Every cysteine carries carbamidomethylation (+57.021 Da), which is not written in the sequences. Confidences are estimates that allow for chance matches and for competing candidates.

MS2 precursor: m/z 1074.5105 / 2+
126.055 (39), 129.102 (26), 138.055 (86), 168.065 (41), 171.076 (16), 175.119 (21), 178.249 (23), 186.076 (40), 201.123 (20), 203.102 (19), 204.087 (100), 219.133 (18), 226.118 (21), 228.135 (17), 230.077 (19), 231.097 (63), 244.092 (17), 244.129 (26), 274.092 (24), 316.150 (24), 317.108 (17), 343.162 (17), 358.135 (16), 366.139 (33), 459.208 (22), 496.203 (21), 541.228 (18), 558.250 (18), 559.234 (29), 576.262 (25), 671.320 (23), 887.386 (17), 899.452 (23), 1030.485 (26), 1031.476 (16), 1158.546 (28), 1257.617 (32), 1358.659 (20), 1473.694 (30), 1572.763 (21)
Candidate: TEIDKPSQMQVTDVQDNSI, probability 0.99
Modifications: none
Calculated mass: 2147.0052 Da
Share of listed intensity explained: 44%
Backbone bonds with an ion: 10 of 18
Species: Homo sapiens
Neutral mass: 2147.006 Da
Cleavage: one end was not made by the enzyme
Order not shown by the fragments: T1-E2, I3-D4, K5-Q8, Q15-N17, S18-I19
Peak annotations:
126.055 39 none
129.102 26 none
138.055 86 none
168.065 41 none
171.076 16 none
175.119 21 none
178.249 23 none
186.076 40 none
201.123 20 y2-H2O
203.102 19 a2
204.087 100 none
219.133 18 y2
226.118 21 none
228.135 17 none
230.077 19 none
231.097 63 b2
244.092 17 none
244.129 26 none
274.092 24 none
316.150 24 y3-NH3
317.108 17 int. DNS
343.162 17 int. DVQ
358.135 16 int. QDN
366.139 33 none
459.208 22 b4
496.203 21 none
541.228 18 none
558.250 18 y5-H2O
559.234 29 y5-NH3
576.262 25 y5
671.320 23 b12-NH3²⁺
887.386 17 none
899.452 23 b8
1030.485 26 b9
1031.476 16 none
1158.546 28 b10
1257.617 32 b11
1358.659 20 b12
1473.694 30 b13
1572.763 21 b14

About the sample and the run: The sample was sourced from Homo sapiens. Spatial proteomics of human lumbar intervertebral discs from a young and an aged cadaver, sampling 11 locations (outer and inner annulus fibrosus, nucleus pulposus and transition zone) across three disc levels to build a reference proteome and describe age-related changes. Protease for the digest: trypsin. MS2 spectra: HCD, acquired on Orbitrap Fusion Lumos.